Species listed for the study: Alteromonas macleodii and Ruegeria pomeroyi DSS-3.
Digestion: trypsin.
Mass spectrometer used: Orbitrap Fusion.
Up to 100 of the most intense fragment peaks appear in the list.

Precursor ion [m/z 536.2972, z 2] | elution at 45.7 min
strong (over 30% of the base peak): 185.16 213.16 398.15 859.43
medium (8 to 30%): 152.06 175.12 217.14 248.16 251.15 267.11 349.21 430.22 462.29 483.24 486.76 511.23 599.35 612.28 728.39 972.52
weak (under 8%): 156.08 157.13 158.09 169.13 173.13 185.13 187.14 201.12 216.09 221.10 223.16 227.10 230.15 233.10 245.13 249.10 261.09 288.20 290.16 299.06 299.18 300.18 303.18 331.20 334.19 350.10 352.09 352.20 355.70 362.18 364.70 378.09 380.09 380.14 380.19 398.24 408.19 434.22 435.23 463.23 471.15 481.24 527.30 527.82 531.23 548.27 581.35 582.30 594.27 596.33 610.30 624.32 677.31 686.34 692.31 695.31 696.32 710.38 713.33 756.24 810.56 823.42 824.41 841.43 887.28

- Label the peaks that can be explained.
  a(2) 185.16 | b(2) 213.16 | internal-IM-CO 217.14 | internal-HI-CO 223.16 | y(2)-H2O 230.15 | internal-ME-CO 233.10 | internal-IM 245.13 | y(2) 248.16 | internal-EH-H2O 249.10 | internal-HI 251.15 | internal-ME 261.09 | internal-EH 267.11 | y(5)²⁺ 300.18 | y(3)-H2O 331.20 | internal-HIT-H2O 334.19 | y(3) 349.21 | internal-HIT 352.20 | y(6)-H2O²⁺ 355.70 | internal-EHI-H2O 362.18 | y(6)²⁺ 364.70 | internal-MEH-H2O 380.14 | internal-EHI 380.19 | internal-MEH 398.15 | y(7)²⁺ 430.22 | y(4) 462.29 | internal-EHIT 481.24 | y(8)²⁺ 486.76 | internal-IMEH 511.23 | prec-H2O²⁺ 527.30 | y(5)-H2O 581.35 | a(5) 582.30 | y(5) 599.35 | b(5) 610.30 | y(6)-H2O 710.38 | y(6) 728.39 | y(7)-H2O 841.43 | y(7) 859.43 | y(8) 972.52

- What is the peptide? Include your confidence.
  {"VIMEHITTK": "99%"}

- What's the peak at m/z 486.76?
  That's y(8)²⁺ at m/z 486.76, in other words the last 8 residues (IMEHITTK), charge 2+.

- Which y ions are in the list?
  y2, y3, y4, y5, y6, y7 and y8.